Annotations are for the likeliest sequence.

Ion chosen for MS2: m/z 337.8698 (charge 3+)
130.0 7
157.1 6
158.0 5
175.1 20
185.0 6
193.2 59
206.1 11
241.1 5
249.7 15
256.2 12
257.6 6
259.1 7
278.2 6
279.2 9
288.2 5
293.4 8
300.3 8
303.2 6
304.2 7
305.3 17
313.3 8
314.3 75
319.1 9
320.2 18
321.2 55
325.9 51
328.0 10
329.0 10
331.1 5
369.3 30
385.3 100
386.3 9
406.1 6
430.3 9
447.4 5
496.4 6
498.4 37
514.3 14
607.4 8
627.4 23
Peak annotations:
175.1,y1
288.2,y2
385.3,y3
193.2,y3++
514.3,y4
257.6,y4++
256.2,b2
369.3,b3
498.4,b4
249.7,b4++
627.4,b5
314.3,b5++
157.1,y1-H2O
496.4,y4-H2O
313.3,y5-H2O++
305.3,b5-H2O++
386.3,y3 iso1
Call: RVLEEPLR [0.99]
Mods: none | Formula: C44H78N14O13 | Monoisotopic mass: 1010.5873 Da | Precursor error: +0.3 ppm | Bond coverage: 6 of 7 | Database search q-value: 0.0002 | Neutral mass: 1010.588 Da

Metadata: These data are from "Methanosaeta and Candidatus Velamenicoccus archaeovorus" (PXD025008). The sample: run type: fraction series; organism: Methanosaeta and Candidatus Velamenicoccus archaeovorus (enrichment culture); material: cells; medium: methanogenic medium with limonene as carbon source; extract: 10 000 S pellet (10kS cells); fraction: gel slice 04. Proteins were digested with trypsin. Instrument: LTQ Orbitrap Velos (fragmentation by CID). Fragment m/z values are accurate only to about 0.5.